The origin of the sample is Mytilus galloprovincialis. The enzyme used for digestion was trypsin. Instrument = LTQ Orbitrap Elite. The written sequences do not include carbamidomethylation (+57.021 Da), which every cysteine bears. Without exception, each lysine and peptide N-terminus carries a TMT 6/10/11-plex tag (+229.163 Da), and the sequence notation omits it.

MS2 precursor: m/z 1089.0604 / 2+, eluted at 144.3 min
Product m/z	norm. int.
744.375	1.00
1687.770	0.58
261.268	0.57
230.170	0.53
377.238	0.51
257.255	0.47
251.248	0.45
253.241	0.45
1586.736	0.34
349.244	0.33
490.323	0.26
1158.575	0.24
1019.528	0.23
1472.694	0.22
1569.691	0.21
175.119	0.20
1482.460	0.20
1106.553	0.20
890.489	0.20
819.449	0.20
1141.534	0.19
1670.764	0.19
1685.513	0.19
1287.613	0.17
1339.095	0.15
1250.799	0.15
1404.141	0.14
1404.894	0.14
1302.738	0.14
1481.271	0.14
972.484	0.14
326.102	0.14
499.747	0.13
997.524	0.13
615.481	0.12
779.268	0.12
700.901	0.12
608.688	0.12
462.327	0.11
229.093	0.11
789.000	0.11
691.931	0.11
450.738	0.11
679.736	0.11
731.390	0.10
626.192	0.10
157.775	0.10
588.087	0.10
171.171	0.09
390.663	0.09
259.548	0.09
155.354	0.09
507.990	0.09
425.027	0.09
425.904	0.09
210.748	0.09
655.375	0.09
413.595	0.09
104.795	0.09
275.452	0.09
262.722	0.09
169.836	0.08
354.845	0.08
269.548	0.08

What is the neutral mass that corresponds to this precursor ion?
2176.106 Da. Working: subtract the proton mass 1.00728 from the m/z, then multiply by 2.

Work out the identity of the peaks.
175.119 → y1 +R
744.375 → y6
972.484 → y8 +ID
1158.575 → y10 +SV
1287.613 → y11 +E
1472.694 → y13 +NA
1586.736 → y14 +N
1687.770 → y15 +T
377.238 → b1 +F
490.323 → b2 +I
819.449 → b5 +TNN
890.489 → b6 +A
1019.528 → b7 +E
1106.553 → b8 +S
1141.534 → y10-17
1569.691 → y14-17
1670.764 → y15-17
349.244 → a1
462.327 → a2
229.093 → internal NN
230.170 → intact tag

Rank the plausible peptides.
FITNNAESVIDINNNNR (confidence 99%)

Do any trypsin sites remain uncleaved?
It has none.